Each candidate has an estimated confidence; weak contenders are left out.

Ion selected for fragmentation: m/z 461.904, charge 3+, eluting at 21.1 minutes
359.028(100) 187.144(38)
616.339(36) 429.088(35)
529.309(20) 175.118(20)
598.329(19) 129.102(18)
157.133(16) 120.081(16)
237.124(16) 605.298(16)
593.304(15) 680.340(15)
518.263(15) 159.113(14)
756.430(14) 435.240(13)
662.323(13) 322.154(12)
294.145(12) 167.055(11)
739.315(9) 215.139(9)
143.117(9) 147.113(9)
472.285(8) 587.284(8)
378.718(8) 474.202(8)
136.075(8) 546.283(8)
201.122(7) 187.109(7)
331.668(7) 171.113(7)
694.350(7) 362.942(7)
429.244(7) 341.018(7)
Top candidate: KEM[+15.9949]LSVSGTIM[+15.9949]R
Probability correct: 99%
Matched intensity: 34% | Cleavages seen: 7 of 11 | Measured neutral mass: 1382.690 Da | Stretches of unproven order: K1-L4, G8-T9
Peak labels:
616.339 → y6-CH4SO
529.309 → y5-CH4SO
175.118 → y1
605.298 → b5
593.304 → y5
680.340 → y6
518.263 → b4
435.240 → y3
662.323 → y6-H2O
322.154 → y2
294.145 → b5-H2O++
472.285 → y4-CH4SO
587.284 → b5-H2O
331.668 → y6-H2O++

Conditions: Origin (species): Aspergillus brasiliensis CBS 101740. Recorded for this sample: strain: CBS 101740; material: conidia; treatment: pulsed light; dose: 1.24 J/cm2. enzyme=trypsin. Spectra from Q Exactive HF.